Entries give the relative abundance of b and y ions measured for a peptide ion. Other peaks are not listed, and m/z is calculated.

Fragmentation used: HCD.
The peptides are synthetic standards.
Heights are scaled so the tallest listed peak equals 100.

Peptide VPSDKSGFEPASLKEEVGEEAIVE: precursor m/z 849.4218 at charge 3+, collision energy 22
148.060: 13 (y(1))
247.129: 56 (y(2))
360.213: 5 (y(3))
431.250: 2 (y(4))
474.227: 2 (b(9)(2+))
558.272: 2 (b(11)(2+))
560.293: 1 (y(5))
601.788: 1 (b(12)(2+))
658.330: 1 (b(13)(2+))
746.357: 1 (y(7))
800.409: 15 (y(15)(2+))
818.404: 1 (b(8))
845.425: 2 (y(8))
851.420: 4 (b(16)(2+))
900.954: 13 (b(17)(2+))
929.465: 2 (b(18)(2+))
947.447: 5 (b(9))
993.986: 9 (b(19)(2+))
1044.500: 3 (b(10))
1058.508: 15 (b(20)(2+))
1094.026: 98 (b(21)(2+))
1115.537: 1 (b(11))
1150.568: 100 (b(22)(2+))
1200.102: 9 (b(23)(2+))

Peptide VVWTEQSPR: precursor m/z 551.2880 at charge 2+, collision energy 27
175.119: 4 (y(1))
199.144: 30 (b(2))
272.172: 6 (y(2))
359.204: 8 (y(3))
385.223: 5 (b(3))
452.220: 46 (y(7)(2+))
487.262: 12 (y(4))
501.754: 3 (y(8)(2+))
616.305: 25 (y(5))
717.353: 42 (y(6))
903.432: 100 (y(7))
1002.500: 5 (y(8))

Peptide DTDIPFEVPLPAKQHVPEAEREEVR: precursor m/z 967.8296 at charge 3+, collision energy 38
175.119: 60 (y(1))
217.082: 17 (b(2))
274.187: 34 (y(2))
332.109: 65 (b(3))
532.273: 6 (y(4))
557.778: 11 (y(9)(2+))
688.374: 9 (y(5))
803.918: 9 (y(13)(2+))
887.963: 54 (y(15)(2+))
888.453: 43 (y(7))
944.505: 7 (y(16)(2+))
993.032: 100 (y(17)(2+))
1042.566: 18 (y(18)(2+))
1107.087: 7 (y(19)(2+))
1114.549: 19 (y(9))
1180.621: 8 (y(20)(2+))
1213.617: 7 (y(10))
1229.148: 37 (y(21)(2+))

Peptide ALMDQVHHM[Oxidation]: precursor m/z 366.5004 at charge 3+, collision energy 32
166.053: 99 (y(1))
185.128: 25 (b(2))
220.589: 3 (y(3)(2+))
270.123: 1 (y(4)(2+))
303.112: 100 (y(2))
334.153: 5 (y(5)(2+))
391.666: 25 (y(6)(2+))
440.171: 76 (y(3))
539.240: 31 (y(4))
667.298: 14 (y(5))
782.325: 62 (y(6))
913.365: 8 (y(7))

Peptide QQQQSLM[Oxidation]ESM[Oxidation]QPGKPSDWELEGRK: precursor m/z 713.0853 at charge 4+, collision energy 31
147.113: 19 (y(1))
257.124: 30 (b(2))
301.685: 9 (y(5)(2+))
360.235: 28 (y(3))
385.183: 11 (b(3))
459.246: 16 (y(7)(2+))
489.278: 32 (y(4))
602.362: 34 (y(5))
608.801: 27 (y(10)(2+))
731.405: 20 (y(6))
749.886: 100 (y(13)(2+))
887.433: 14 (y(15)(2+))
917.484: 27 (y(7))
930.949: 17 (y(16)(2+))
1216.596: 44 (y(10))

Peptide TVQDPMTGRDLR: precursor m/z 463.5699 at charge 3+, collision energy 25
175.119: 1 (y(1))
201.123: 15 (b(2))
288.203: 22 (y(2))
473.250: 45 (y(8)(2+))
530.764: 16 (y(9)(2+))
594.793: 100 (y(10)(2+))
644.327: 5 (y(11)(2+))

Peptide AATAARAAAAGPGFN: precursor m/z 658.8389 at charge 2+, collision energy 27
133.061: 13 (y(1))
143.081: 5 (b(2))
244.129: 7 (b(3))
280.129: 24 (y(2))
315.166: 3 (b(4))
337.151: 2 (y(3))
342.693: 1 (b(8)(2+))
378.212: 1 (b(9)(2+))
386.203: 2 (b(5))
413.730: 2 (b(10)(2+))
434.203: 86 (y(4))
442.241: 12 (b(11)(2+))
490.767: 9 (b(12)(2+))
491.225: 73 (y(5))
519.278: 32 (b(13)(2+))
542.305: 12 (b(6))
562.262: 24 (y(6))
587.802: 1 (y(13)(2+))
592.812: 9 (b(14)(2+))
613.342: 9 (b(7))
633.299: 15 (y(7))
684.379: 46 (b(8))
704.336: 2 (y(8))
755.416: 57 (b(9))
775.373: 2 (y(9))
826.453: 100 (b(10))
883.474: 100 (b(11))
931.474: 5 (y(10))
980.527: 1 (b(12))
1002.512: 6 (y(11))
1037.549: 48 (b(13))
1073.549: 3 (y(12))
1174.596: 2 (y(13))
1184.617: 7 (b(14))
1245.633: 1 (y(14))

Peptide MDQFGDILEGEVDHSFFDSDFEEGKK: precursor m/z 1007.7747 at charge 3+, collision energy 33
147.113: 20 (y(1))
247.075: 47 (b(2))
275.208: 14 (y(2))
332.229: 34 (y(3))
375.133: 100 (b(3))
461.272: 32 (y(4))
522.202: 12 (b(4))
590.314: 15 (y(5))
694.250: 9 (b(6))
737.383: 32 (y(6))
786.852: 12 (y(13)(2+))
920.418: 17 (b(8))
939.442: 35 (y(8))
986.932: 24 (y(17)(2+))
1051.453: 14 (y(18)(2+))
1054.469: 18 (y(9))
1107.995: 29 (y(19)(2+))
1164.537: 9 (y(20)(2+))
1201.537: 19 (y(10))
1250.561: 32 (y(22)(2+))
1324.095: 10 (y(23)(2+))
1348.606: 16 (y(11))
1435.638: 22 (y(12))
1572.697: 15 (y(13))
1687.724: 8 (y(14))

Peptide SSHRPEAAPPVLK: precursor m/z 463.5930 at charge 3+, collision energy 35
147.113: 53 (y(1))
175.071: 10 (b(2))
234.619: 3 (b(4)(2+))
260.197: 34 (y(2))
277.189: 13 (y(5)(2+))
312.130: 2 (b(3))
347.667: 12 (b(6)(2+))
359.265: 2 (y(3))
383.186: 16 (b(7)(2+))
418.704: 87 (b(8)(2+))
456.318: 12 (y(4))
461.274: 3 (y(9)(2+))
467.230: 100 (b(9)(2+))
468.231: 18 (b(4))
515.757: 30 (b(10)(2+))
553.371: 36 (y(5))
565.284: 12 (b(5))
565.291: 12 (b(11)(2+))
607.854: 33 (y(11)(2+))
624.408: 3 (y(6))
651.370: 9 (y(12)(2+))
694.327: 7 (b(6))
695.445: 4 (y(7))
765.364: 7 (b(7))
824.488: 2 (y(8))
836.401: 49 (b(8))
921.540: 2 (y(9))
933.454: 1 (b(9))
1129.575: 4 (b(11))